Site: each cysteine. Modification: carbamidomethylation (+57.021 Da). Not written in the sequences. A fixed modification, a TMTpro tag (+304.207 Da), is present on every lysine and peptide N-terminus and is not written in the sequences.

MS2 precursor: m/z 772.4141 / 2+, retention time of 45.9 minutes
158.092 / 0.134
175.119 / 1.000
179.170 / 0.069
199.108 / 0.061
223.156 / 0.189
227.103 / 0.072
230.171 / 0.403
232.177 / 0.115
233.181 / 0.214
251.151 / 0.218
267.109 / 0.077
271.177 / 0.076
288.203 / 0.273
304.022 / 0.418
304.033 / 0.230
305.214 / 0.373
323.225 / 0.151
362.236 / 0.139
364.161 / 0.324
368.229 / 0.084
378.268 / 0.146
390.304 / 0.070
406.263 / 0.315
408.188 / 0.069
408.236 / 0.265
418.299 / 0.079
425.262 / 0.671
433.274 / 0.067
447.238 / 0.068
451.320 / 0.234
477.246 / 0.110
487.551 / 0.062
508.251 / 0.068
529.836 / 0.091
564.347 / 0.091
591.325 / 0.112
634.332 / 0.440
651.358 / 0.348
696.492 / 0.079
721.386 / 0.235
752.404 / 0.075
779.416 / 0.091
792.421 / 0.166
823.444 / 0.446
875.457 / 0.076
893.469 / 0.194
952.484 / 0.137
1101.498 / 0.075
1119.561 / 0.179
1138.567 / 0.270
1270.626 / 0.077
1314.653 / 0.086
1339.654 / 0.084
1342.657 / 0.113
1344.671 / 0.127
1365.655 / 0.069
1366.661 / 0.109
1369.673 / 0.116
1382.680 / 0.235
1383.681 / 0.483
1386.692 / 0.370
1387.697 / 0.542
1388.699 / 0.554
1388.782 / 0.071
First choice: TWEATPEHIR (almost certain, 99%)
Matched intensity: 54% | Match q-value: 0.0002 | Order not shown by the fragments: P6-E7
Explained peaks:
158.092 / 0.134 [y1-NH3]
175.119 / 1.000 [y1]
179.170 / 0.069 [unassigned]
199.108 / 0.061 [TP internal]
223.156 / 0.189 [HI-CO internal]
227.103 / 0.072 [PE internal]
230.171 / 0.403 [unassigned]
232.177 / 0.115 [unassigned]
233.181 / 0.214 [unassigned]
251.151 / 0.218 [HI internal]
267.109 / 0.077 [EH internal]
271.177 / 0.076 [y2-NH3]
288.203 / 0.273 [y2]
304.022 / 0.418 [unassigned]
304.033 / 0.230 [unassigned]
305.214 / 0.373 [intact tag]
323.225 / 0.151 [unassigned]
362.236 / 0.139 [unassigned]
364.161 / 0.324 [PEH internal]
368.229 / 0.084 [unassigned]
378.268 / 0.146 [a1]
390.304 / 0.070 [unassigned]
406.263 / 0.315 [b1]
408.188 / 0.069 [unassigned]
408.236 / 0.265 [y3-NH3]
418.299 / 0.079 [unassigned]
425.262 / 0.671 [y3]
433.274 / 0.067 [unassigned]
447.238 / 0.068 [unassigned]
451.320 / 0.234 [unassigned]
477.246 / 0.110 [PEHI internal]
487.551 / 0.062 [unassigned]
508.251 / 0.068 [unassigned]
529.836 / 0.091 [unassigned]
564.347 / 0.091 [a2]
591.325 / 0.112 [unassigned]
634.332 / 0.440 [y5-NH3]
651.358 / 0.348 [y5]
696.492 / 0.079 [unassigned]
721.386 / 0.235 [b3]
752.404 / 0.075 [y6]
779.416 / 0.091 [unassigned]
792.421 / 0.166 [b4]
823.444 / 0.446 [y7]
875.457 / 0.076 [b5-H2O]
893.469 / 0.194 [b5]
952.484 / 0.137 [y8]
1101.498 / 0.075 [unassigned]
1119.561 / 0.179 [b7]
1138.567 / 0.270 [y9]
1270.626 / 0.077 [unassigned]
1314.653 / 0.086 [unassigned]
1339.654 / 0.084 [unassigned]
1342.657 / 0.113 [unassigned]
1344.671 / 0.127 [unassigned]
1365.655 / 0.069 [unassigned]
1366.661 / 0.109 [unassigned]
1369.673 / 0.116 [unassigned]
1382.680 / 0.235 [unassigned]
1383.681 / 0.483 [unassigned]
1386.692 / 0.370 [unassigned]
1387.697 / 0.542 [unassigned]
1388.699 / 0.554 [unassigned]
1388.782 / 0.071 [unassigned]

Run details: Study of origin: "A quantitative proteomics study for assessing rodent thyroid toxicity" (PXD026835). Sample from Rattus norvegicus. Experimental condition: strain: Wistar (RjHan:WI), male; material: liver; fraction: 1. The digesting enzyme was trypsin. The instrument was Q Exactive HF, and the fragmentation method was HCD.